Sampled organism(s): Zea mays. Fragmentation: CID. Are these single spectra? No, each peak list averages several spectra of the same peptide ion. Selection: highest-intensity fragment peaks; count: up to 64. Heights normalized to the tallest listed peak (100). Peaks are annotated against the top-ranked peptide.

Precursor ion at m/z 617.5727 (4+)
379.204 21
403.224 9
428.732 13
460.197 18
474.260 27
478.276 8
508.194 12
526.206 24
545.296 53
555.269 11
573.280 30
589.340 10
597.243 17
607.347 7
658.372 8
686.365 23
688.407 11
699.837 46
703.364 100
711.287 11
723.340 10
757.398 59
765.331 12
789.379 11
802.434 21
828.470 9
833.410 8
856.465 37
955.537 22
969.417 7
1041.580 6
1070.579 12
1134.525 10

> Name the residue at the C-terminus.
R (arginine).

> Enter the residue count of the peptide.
Residue count: 25.

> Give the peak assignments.
403.224 -> y3, 474.260 -> y4, 545.296 -> y5, 703.364 -> y7, 802.434 -> y8, 699.837 -> y14²⁺, 460.197 -> b5, 573.280 -> b6, 686.365 -> b7, 757.398 -> b8, 379.204 -> b8²⁺, 856.465 -> b9, 428.732 -> b9²⁺, 955.537 -> b10, 478.276 -> b10²⁺, 833.410 -> b17²⁺, 555.269 -> b6-H2O, 789.379 -> b16-NH3²⁺, 658.372 -> a7, 828.470 -> a9, 526.206 -> int(PPDTD), 597.243 -> int(PPDTDA)

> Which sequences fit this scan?
HGHGALIAVVNPPDTDAVSAAAVER
Conf.: 0.99

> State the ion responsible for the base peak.
Peak at m/z 703.364, assigned y7: the last 7 residues (SAAAVER), charge 1+.

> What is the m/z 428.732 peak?
m/z 428.732 is b9²⁺: the first 9 residues (HGHGALIAV), charge 2+.